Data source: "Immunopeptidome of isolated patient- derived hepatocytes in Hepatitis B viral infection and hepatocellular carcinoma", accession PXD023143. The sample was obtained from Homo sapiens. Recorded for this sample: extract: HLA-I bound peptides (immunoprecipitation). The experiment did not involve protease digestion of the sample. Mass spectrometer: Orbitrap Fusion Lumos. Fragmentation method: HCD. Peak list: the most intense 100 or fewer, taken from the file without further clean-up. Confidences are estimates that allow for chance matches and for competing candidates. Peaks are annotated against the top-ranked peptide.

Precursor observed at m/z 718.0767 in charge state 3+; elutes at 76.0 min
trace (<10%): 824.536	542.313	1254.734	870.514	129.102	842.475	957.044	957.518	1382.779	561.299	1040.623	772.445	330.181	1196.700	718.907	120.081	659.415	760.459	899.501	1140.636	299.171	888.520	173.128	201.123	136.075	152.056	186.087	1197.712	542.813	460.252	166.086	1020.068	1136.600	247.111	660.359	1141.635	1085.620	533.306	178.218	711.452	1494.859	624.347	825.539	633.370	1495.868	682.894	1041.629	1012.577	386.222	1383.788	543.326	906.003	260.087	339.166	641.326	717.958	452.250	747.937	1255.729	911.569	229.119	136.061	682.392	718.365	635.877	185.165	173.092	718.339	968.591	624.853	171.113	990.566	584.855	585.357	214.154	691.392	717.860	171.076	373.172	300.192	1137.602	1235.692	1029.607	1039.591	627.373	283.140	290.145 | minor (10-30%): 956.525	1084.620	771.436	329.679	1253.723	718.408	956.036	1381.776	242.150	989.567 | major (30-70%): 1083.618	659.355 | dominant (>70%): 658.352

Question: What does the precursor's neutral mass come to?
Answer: 2151.208 Da, obtained as 3 × (m/z − 1.00728).

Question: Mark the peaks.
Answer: 290.145 (y(2) +RD), 460.252 (y(4) +GI), 561.299 (y(5) +T), 658.352 (y(6) +P), 329.679 (y(6)^2), 771.436 (y(7) +L), 386.222 (y(7)^2), 899.501 (y(8) +Q), 956.525 (y(9) +G), 956.036 (y(18)^2), 1020.068 (y(19)^2 +Q), 242.150 (b(2) +IQ), 711.452 (b(6)), 824.536 (b(7) +L), 911.569 (b(8) +S), 968.591 (b(9) +G), 1083.618 (b(10) +D), 542.313 (b(10)^2), 1196.700 (b(11) +L), 1253.723 (b(12) +G), 1381.776 (b(13) +Q), 691.392 (b(13)^2), 1494.859 (b(14) +L), 747.937 (b(14)^2), 641.326 (y(6)-NH3), 533.306 (b(10)-H2O^2), 682.392 (b(13)-H2O^2), 214.154 (a(2)), 171.113 (int(LG)), 173.128 (int(LS-CO)), 186.087 (int(GQ)), 201.123 (int(LS)), 229.119 (int(DL)), 260.087 (int(SGD)), 299.171 (int(LGQ)), 300.192 (int(VLS)), 373.172 (int(LSGD)), 330.181 (y(6)^2 isotope), 542.813 (b(10)^2 isotope), 659.355 (y(6) isotope), 660.359 (y(6) 2nd isotope), 682.894 (b(13)-H2O^2 isotope), 772.445 (y(7) isotope), 825.539 (b(7) isotope), 1084.620 (b(10) isotope), 1085.620 (b(10) 2nd isotope), 1197.712 (b(11) isotope), 1254.734 (b(12) isotope), 1255.729 (b(12) 2nd isotope), 1382.779 (b(13) isotope), 1383.788 (b(13) 2nd isotope), 1495.868 (b(14) isotope)

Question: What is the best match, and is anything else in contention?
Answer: IQTLRVLSGDLGQLPTGIRD [near certain, 99%]

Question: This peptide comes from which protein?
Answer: Phosphoenolpyruvate carboxykinase [GTP], mitochondrial (PCK2, Q16822), residues 27 to 46.

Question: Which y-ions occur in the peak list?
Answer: y2, y4, y5, y6, y7, y8, y9, y18 and y19.

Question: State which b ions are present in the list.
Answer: b2, b6, b7, b8, b9, b10, b11, b12, b13 and b14.